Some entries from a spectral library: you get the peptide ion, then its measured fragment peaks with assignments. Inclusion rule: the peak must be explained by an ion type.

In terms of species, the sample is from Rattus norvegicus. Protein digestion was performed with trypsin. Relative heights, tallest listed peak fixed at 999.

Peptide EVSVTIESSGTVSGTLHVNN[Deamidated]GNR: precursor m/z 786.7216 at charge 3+
Peak: 102.055 / 211 "a1",
Peak: 110.071 / 220 "imm. H",
Peak: 159.112 / 330 "VS-CO internal",
Peak: 175.118 / 190 "y1",
Peak: 187.107 / 300 "VS internal",
Peak: 187.144 / 527 "TI-CO internal",
Peak: 201.123 / 999 "a2",
Peak: 211.107 / 228 "b2-H2O",
Peak: 215.138 / 254 "TI internal",
Peak: 229.118 / 275 "b2",
Peak: 243.133 / 155 "IE internal",
Peak: 288.154 / 274 "a3",
Peak: 298.139 / 584 "b3-H2O",
Peak: 316.149 / 232 "b3",
Peak: 346.182 / 793 "y3",
Peak: 397.207 / 122 "b4-H2O",
Peak: 461.209 / 333 "y4",
Peak: 498.255 / 175 "b5-H2O",
Peak: 575.250 / 379 "y5",
Peak: 585.284 / 122 "y11²⁺",
Peak: 674.320 / 247 "y6",
Peak: 800.885 / 168 "y16²⁺",
Peak: 811.376 / 297 "y7",
Peak: 856.398 / 104 "y17-H2O²⁺",
Peak: 865.404 / 184 "y17²⁺",
Peak: 924.465 / 143 "y8",
Peak: 1082.535 / 211 "y10",
Peak: 1169.562 / 471 "y11",
Peak: 1268.635 / 170 "y12"
How sure: 0.98